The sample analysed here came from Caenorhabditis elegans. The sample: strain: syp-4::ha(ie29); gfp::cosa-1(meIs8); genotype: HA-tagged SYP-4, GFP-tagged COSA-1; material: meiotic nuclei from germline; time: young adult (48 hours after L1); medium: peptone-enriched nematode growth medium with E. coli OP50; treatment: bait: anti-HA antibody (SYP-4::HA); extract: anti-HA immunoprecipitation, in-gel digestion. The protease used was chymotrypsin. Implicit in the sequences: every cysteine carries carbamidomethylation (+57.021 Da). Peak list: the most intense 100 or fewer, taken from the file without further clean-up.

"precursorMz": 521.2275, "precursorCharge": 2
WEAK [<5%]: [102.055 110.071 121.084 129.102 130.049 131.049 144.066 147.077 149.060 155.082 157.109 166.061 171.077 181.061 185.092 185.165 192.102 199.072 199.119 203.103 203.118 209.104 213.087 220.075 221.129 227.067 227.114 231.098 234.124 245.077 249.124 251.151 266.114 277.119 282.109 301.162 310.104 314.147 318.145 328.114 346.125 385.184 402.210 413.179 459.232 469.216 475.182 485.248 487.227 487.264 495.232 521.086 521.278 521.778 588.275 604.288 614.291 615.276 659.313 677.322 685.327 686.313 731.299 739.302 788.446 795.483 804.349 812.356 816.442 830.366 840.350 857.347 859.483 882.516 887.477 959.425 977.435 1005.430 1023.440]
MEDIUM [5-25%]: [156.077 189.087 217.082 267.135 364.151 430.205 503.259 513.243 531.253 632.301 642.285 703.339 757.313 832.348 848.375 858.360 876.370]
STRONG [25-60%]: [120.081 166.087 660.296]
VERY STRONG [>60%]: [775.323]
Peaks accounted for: 166.087 = y1 +F | 267.135 = y2 +T | 301.162 = b3 +RSG | 430.205 = b4 +E | 531.253 = b5 +T | 660.296 = b6 +E | 775.323 = b7 +D | 876.370 = b8 +T | 249.124 = y2-H2O | 364.151 = y3-H2O | 227.114 = b2-NH3 | 413.179 = b4-NH3 | 513.243 = b5-H2O | 642.285 = b6-H2O | 757.313 = b7-H2O | 858.360 = b8-H2O | 402.210 = a4 | 503.259 = a5 | 632.301 = a6 | 848.375 = a8 | 189.087 = int(DT-CO) | 199.072 = int(DT-H2O) | 203.103 = int(ET-CO) | 213.087 = int(ET-H2O) | 217.082 = int(DT) | 227.067 = int(ED-H2O) | 231.098 = int(ET) | 245.077 = int(ED) | 328.114 = int(TED-H2O) | 346.125 = int(TED) | 102.055 = E immonium | 120.081 = F immonium | 121.084 = F immonium isotope
Proposed peptide: RSGETEDTF (prob. 0.99)
Formula: C42H64N12O19 | Error: -0.6 ppm | Backbone bonds with an ion: 6 of 8 | Cleavage: one end was not made by the enzyme | Order taken from the database: R1-G3